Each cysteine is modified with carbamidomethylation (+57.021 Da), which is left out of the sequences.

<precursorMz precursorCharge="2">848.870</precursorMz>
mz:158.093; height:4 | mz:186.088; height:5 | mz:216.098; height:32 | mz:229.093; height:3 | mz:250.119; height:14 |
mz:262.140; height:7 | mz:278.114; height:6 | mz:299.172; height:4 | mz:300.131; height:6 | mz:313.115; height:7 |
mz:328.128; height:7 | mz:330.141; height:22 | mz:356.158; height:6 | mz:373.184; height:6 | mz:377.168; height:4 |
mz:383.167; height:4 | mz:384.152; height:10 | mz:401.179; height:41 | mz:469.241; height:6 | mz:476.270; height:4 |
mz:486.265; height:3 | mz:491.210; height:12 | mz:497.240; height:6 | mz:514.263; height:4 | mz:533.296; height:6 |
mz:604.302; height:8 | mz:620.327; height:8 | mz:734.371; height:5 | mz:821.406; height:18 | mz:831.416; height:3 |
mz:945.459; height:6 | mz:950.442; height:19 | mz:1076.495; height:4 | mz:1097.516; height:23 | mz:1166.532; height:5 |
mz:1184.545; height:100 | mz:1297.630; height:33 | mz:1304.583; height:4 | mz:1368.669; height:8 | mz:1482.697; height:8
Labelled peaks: a2 (250.119), y4 (491.210), y5 (604.302), y2 (262.140), b2 (278.114), y8 (945.459), y11 (1304.583), y3 (377.168), y9 (1076.495), y7 (831.416)
Proposed peptide: NYDNNMNNIINDDK
Conf.: probable
Modified residues: none
Chemical formula: C68H105N21O28S
Backbone bonds with an ion: 9 of 13
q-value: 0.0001
Residues whose order the peaks leave open: N1-Y2, N8-I9, D13-K14
Likely interfering peptide: TNNAISFESNSGSLEK, 2+, precursor 849.41. Ions: b2 (216.098), b3 (330.141), b4 (401.179), y4 (476.270), b5 (514.263), y5 (533.296), y6 (620.327), y7 (734.371), y9 (950.442), y10 (1097.516), y11 (1184.545), y12 (1297.630), y13 (1368.669), y14 (1482.697)

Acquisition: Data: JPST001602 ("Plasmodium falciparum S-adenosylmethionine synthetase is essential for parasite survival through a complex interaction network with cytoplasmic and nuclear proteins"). Sample details: organism: Plasmodium falciparum; strain: NF54; extract: streptavidin pull-down of biotinylated proteins; method: nanoLC-MS/MS Orbitrap Exploris 480 DDA positive mode. Protein digestion was performed with trypsin. Precursor fragmentation: HCD.